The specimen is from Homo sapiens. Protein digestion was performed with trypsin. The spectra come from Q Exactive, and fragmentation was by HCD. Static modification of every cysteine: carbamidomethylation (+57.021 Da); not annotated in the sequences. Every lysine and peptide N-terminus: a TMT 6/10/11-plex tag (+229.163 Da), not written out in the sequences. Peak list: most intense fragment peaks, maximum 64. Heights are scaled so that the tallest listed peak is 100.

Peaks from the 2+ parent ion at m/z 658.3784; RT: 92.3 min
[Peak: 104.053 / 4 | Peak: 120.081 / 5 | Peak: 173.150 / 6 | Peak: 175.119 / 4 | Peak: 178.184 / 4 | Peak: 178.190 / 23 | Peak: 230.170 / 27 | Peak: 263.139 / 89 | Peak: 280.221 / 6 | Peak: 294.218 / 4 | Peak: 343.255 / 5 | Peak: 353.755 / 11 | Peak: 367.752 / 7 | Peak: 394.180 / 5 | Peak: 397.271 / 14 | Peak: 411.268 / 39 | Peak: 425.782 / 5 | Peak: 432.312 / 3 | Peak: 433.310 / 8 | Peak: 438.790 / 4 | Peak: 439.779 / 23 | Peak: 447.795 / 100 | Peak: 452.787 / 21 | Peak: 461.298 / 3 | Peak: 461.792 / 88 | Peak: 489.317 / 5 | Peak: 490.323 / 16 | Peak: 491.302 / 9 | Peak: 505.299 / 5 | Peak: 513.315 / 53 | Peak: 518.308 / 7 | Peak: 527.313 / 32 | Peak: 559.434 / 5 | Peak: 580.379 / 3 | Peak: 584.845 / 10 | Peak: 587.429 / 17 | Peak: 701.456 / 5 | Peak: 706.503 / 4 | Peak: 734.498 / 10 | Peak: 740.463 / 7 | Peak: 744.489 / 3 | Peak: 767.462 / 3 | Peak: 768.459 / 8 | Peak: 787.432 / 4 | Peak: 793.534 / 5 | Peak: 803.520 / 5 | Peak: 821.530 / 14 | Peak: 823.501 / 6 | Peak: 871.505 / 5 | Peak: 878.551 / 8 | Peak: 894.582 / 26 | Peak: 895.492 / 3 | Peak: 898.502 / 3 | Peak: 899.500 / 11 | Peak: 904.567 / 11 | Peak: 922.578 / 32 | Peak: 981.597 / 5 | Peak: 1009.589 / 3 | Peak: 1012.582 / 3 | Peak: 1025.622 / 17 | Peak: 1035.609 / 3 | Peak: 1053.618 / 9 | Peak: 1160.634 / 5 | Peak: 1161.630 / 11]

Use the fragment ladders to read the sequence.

Taking the precursor at m/z 658.3784 with its charge of 2+, we get a neutral mass of 1314.742 Da.

b ions read from the N-terminal end; the starting point is a proton (1.007):
b1 587.429: +586.422 = K(+229.16) with the terminal +229.16
b2 734.498: +147.069 = F
b3 821.530: +87.032 = S
b4 922.578: +101.048 = T
b5 1053.618: +131.040 = M
What is left from the last b ion to MH+ less water: 244.12 = a gap consistent with F + P, or L/I + M

That gives KFSTM{244.12}; these steps do not settle the rest.

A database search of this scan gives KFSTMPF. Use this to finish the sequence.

244.12 Da is PF, whose residues add up to 244.121.
Peptide mass: 1314.741 Da (calculated).

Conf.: high, 95%
Assigned peaks: 104.053 (M immonium), 120.081 (F immonium), 230.170 (tag ion), 263.139 (y2), 394.180 (y3), 452.787 (b4-H2O++), 461.792 (b4++), 518.308 (b5-H2O++), 527.313 (b5++), 559.434 (a1), 587.429 (b1), 706.503 (a2), 734.498 (b2), 793.534 (a3), 803.520 (b3-H2O), 821.530 (b3), 894.582 (a4), 904.567 (b4-H2O), 922.578 (b4), 1025.622 (a5), 1035.609 (b5-H2O), 1053.618 (b5)